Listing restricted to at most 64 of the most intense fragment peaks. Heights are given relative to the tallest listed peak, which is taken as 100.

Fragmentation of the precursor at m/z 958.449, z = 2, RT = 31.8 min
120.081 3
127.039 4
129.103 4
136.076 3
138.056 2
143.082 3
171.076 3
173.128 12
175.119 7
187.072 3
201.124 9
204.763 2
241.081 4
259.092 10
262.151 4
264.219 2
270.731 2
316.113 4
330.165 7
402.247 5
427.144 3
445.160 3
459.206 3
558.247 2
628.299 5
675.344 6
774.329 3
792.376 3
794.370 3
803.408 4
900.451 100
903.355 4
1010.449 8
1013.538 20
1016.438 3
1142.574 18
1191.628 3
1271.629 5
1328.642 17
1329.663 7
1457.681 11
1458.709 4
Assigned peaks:
y1+: 175.119
y3+: 402.247
y6+: 675.344
y7+: 803.408
y8+: 900.451
y9+: 1013.538
y10+: 1142.574
y11+: 1271.629
y12+: 1328.642
y13+: 1457.681
b2+: 201.124
b3+: 330.165
b4+: 459.206
b7+: 774.329
b8+: 903.355
b9+: 1016.438
a2+: 173.128
internal EG: 187.072
internal EE-H2O: 241.081
internal EE: 259.092
internal EEG: 316.113
Sequence: SLEEEGQ(deam)ELPQSADVQR
Reliability: very strong, 99%
Modified residues: deamidation on Q7
Elemental formula: C78H126N22O34
Calculated monoisotopic mass: 1914.8807 Da
Matched intensity: 78%
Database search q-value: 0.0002
Protein's organism: Homo sapiens
Residues whose order the peaks leave open: S1-L2, S12-D14, V15-Q16

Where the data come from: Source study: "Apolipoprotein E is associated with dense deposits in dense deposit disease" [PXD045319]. Sample organism: Homo sapiens. The sample: material: laser-microdissected glomeruli (FFPE kidney biopsy). The proteins were cleaved with trypsin.